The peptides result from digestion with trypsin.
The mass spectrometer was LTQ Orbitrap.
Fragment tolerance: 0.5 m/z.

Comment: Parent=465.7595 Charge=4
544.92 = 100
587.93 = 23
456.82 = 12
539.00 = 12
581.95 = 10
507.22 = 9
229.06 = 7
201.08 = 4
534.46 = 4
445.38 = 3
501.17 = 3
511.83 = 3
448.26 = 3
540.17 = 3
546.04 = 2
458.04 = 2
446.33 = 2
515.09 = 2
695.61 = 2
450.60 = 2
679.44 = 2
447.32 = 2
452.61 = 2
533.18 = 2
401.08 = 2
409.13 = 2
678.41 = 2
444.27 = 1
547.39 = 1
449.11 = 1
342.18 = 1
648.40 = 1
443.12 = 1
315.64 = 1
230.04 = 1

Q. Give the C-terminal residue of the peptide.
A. The residue is arginine (R).

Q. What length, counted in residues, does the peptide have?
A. 17 residues long.

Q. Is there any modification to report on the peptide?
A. No reportable modification.

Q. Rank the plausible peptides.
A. VEIEANKSVNKTTGLTR
Posterior probability: 99%

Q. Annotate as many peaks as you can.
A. y10^2+ 539.00, y13^2+ 695.61, y14^3+ 507.22, y15^3+ 544.92, y16^3+ 587.93, b2 229.06, a2 201.08

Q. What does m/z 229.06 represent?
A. The signal at m/z 229.06 corresponds to b2, namely the first 2 residues (VE), charge 1+.